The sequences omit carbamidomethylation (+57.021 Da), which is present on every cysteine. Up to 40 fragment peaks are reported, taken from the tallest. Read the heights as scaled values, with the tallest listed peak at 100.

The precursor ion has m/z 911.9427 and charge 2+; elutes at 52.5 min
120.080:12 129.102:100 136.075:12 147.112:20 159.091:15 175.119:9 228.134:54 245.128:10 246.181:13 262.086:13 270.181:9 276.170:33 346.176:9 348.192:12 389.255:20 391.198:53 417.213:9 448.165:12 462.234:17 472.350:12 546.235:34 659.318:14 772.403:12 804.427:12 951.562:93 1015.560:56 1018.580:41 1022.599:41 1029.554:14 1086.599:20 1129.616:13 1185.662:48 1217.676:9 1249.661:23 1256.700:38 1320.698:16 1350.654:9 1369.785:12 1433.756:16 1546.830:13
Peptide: M(+15.99)NWQFAPQWNLMLK - 90%
Cleavages seen: 4 of 13 | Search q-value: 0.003 | Residues whose order the peaks leave open: M1-N2, Q4-A6, P7-L13
Assignments: y1 at 147.112, y8 at 1029.554, b2 at 262.086, b3 at 448.165, y1-H2O at 129.102, imm F at 120.080, imm W at 159.091
Another precursor seems to contribute: INYLAYAPEIAAVM(+15.99)LR (2+, m/z 912.49): y1 at 175.119, b2 at 228.134, b3 at 391.198, y9 at 1015.560, y10 at 1086.599, y11 at 1249.661, y12 at 1320.698

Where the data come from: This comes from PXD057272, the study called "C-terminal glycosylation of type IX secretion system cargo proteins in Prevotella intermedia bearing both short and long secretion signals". Species of origin: Prevotella intermedia ATCC 25611 = DSM 20706. Sample details: strain: ATCC 25611; medium: brain-heart infusion and tryptic soy broth with hemin, vitamin K and cysteine; time: 24 h growth. Proteolysis: trypsin. Analysis was carried out on Orbitrap Fusion Lumos.